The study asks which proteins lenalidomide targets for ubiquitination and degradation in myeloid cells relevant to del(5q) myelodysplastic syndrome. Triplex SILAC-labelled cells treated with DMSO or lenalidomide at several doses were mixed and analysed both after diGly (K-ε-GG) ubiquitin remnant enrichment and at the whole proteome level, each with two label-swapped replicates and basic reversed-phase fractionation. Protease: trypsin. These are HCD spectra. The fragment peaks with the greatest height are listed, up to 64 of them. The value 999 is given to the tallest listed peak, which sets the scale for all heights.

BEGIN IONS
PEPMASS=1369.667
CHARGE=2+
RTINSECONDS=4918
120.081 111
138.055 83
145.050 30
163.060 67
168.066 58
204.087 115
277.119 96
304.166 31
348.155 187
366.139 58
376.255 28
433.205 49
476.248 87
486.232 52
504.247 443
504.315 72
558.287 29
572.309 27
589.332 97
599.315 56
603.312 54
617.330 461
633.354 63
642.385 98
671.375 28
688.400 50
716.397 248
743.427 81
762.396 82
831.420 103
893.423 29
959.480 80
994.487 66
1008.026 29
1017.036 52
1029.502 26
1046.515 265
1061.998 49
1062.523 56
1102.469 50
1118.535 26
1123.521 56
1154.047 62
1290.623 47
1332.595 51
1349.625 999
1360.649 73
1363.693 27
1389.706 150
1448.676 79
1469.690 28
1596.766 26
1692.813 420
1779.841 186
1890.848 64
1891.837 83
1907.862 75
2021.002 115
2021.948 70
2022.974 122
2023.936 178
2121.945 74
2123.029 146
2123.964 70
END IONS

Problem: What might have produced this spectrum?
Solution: GVFEAIVDQSPFVPEETMEEQKTK (99%)

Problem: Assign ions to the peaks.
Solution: 120.081 = Imm-F, 277.119 = FE internal, 304.166 = b3, 348.155 = FEA internal, 376.255 = y3, 433.205 = b4, 476.248 = a5, 486.232 = b5-H2O, 504.247 = b5, 504.315 = y4, 589.332 = a6, 599.315 = b6-H2O, 617.330 = b6, 633.354 = y5, 688.400 = a7, 716.397 = b7, 762.396 = y6, 831.420 = b8, 959.480 = b9, 994.487 = y8, 1029.502 = b10-NH3, 1046.515 = b10, 1123.521 = y9, 1290.623 = b12, 1332.595 = y11-NH3, 1349.625 = y11, 1360.649 = precursor-H2O++, 1389.706 = b13, 1448.676 = y12, 1692.813 = y14, 1779.841 = y15

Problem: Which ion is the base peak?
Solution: What appears at m/z 1349.625 is y11, namely the last 11 residues (PEETMEEQKTK), charge 1+.

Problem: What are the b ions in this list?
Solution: b3, b4, b5, b6, b7, b8, b9, b10, b12 and b13.